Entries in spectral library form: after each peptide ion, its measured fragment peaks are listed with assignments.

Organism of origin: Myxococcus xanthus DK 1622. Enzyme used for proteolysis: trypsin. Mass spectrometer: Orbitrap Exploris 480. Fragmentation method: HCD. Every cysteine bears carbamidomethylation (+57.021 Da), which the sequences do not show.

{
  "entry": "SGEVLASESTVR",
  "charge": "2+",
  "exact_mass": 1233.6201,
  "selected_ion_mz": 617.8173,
  "peaks": [[256.094,4,"b3-H2O+"],[259.104,5],[274.104,73,"b3+"],[286.140,5,"internal GEV"],[320.124,2],[327.168,4],[342.165,4],[345.179,11,"a4+"],[355.161,5,"b4-H2O+"],[372.189,3],[373.172,28,"b4+"],[375.239,2,"y3+"],[387.189,5],[441.235,5],[444.207,2],[458.268,6],[462.268,11,"y4+"],[468.245,3,"b5-H2O+"],[472.254,9],[486.258,10,"b5+"],[512.275,2],[539.282,2,"b6-H2O+"],[557.295,3,"b6+"],[560.279,4],[591.312,11,"y5+"],[599.313,2],[601.297,2],[678.343,55,"y6+"],[711.415,5],[731.370,3,"y7-H2O+"],[746.361,2],[749.381,100,"y7+"],[764.358,8],[844.452,3,"y8-H2O+"],[862.464,88,"y8+"],[864.448,3],[896.372,3],[906.412,2],[961.532,22,"y9+"],[1064.467,3]]
}
Match confidence: firm

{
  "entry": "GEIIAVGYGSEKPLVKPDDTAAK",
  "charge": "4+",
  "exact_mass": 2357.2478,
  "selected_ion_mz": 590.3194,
  "peaks": [[272.161,8,"a3+"],[298.213,12,"internal IIA"],[300.156,51,"b3+"],[359.175,9,"y7++"],[363.204,8],[371.192,8],[390.235,14,"y4+"],[413.240,7,"b4+"],[422.233,5],[423.223,7,"y8++"],[434.730,10],[465.748,6],[505.264,6,"y5+"],[519.285,8,"y15+++"],[533.782,7],[573.638,13,"y16+++"],[577.825,12,"y11++"],[581.308,5],[592.645,57,"y17+++"],[625.668,46,"y18+++"],[641.871,8,"y12++"],[649.347,44,"y19+++"],[687.042,19,"y20+++"],[705.395,11],[706.396,23,"y13++"],[717.342,48,"y7+"],[725.071,5],[749.911,11,"y14++"],[778.421,57,"y15++"],[845.437,11,"y8+"],[859.955,18,"y16++"],[868.451,9],[888.465,100,"y17++"],[930.491,7],[931.493,15],[937.999,26,"y18++"],[973.514,23,"y19++"],[1030.550,6],[1059.581,6],[1154.642,27,"y11+"]]
}
Match confidence: firm

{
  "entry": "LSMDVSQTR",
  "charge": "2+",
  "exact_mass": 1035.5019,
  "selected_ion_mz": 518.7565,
  "peaks": [[251.149,16],[274.187,29],[276.166,19,"y2+"],[281.051,71],[299.062,79],[315.167,71,"internal VSQ"],[323.681,13],[333.177,100],[344.975,24],[359.030,12],[397.214,25],[403.232,14],[404.231,12,"y3+"],[405.217,56],[415.037,36],[419.203,14],[491.259,35,"y4+"],[500.276,27],[501.271,24],[509.274,56],[509.777,98],[543.327,19],[590.324,36,"y5+"],[617.384,18],[618.312,14],[633.302,24,"b6+"],[646.354,27],[672.367,27],[680.434,19],[705.352,66,"y6+"],[732.400,13],[733.426,14],[766.401,16],[793.421,37],[809.428,19],[824.345,14],[836.394,59,"y7+"],[837.413,28],[861.470,12],[923.426,54,"y8+"]]
}
Match confidence: firm

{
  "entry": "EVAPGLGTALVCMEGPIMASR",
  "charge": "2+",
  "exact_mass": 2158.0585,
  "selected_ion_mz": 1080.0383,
  "peaks": [[262.149,6,"y2+"],[268.164,5,"internal VAP"],[325.185,6,"internal VAPG"],[436.219,9,"b5-H2O+"],[464.228,7,"y4+"],[479.259,7],[497.269,5,"internal PGLGTA"],[567.318,6,"b6+"],[610.352,10],[674.363,6,"y6+"],[709.424,10],[731.386,22,"y7+"],[760.395,4],[780.461,4],[860.424,9,"y8+"],[866.403,4],[921.449,13,"y18-H2O++"],[930.462,100,"y18++"],[957.468,4,"y19-NH3++"],[965.974,16,"y19++"],[966.479,24,"y19++ iso1"],[991.458,6,"y9+"],[1009.566,4],[1071.517,7,"p-NH3++"],[1074.488,4],[1151.501,46,"y10+"],[1153.494,7],[1250.572,24,"y11+"],[1363.663,14,"y12+"],[1364.662,17,"y12+ iso1"],[1434.689,14,"y13+"],[1435.674,10],[1436.714,5],[1535.729,10,"y14+"],[1536.751,4],[1592.763,31,"y15+"],[1705.870,4,"y16+"],[1762.812,5],[1859.919,13,"y18+"],[1860.895,9]]
}
Match confidence: firm

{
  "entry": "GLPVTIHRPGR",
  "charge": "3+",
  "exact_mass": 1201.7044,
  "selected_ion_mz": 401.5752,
  "peaks": [[258.145,4],[272.172,17],[280.165,5],[288.203,4],[311.680,5,"y5++"],[315.203,6],[329.190,9,"y3+"],[339.201,6],[344.873,68,"y9+++"],[351.700,12],[374.683,6],[383.732,5],[389.251,13],[392.223,6],[392.736,37],[403.196,14],[418.746,61,"y7++"],[446.273,8],[452.729,12],[460.288,18],[468.280,41,"b5+"],[476.270,4],[503.251,7],[508.293,9,"y9-NH3++"],[509.276,10],[516.806,100,"y9++"],[565.334,7],[573.373,12],[574.288,10],[575.341,26],[587.304,4],[602.363,27],[611.301,5],[616.366,6],[618.351,6],[672.380,7],[673.370,7],[704.368,6],[805.382,16],[904.453,5]]
}
Match confidence: firm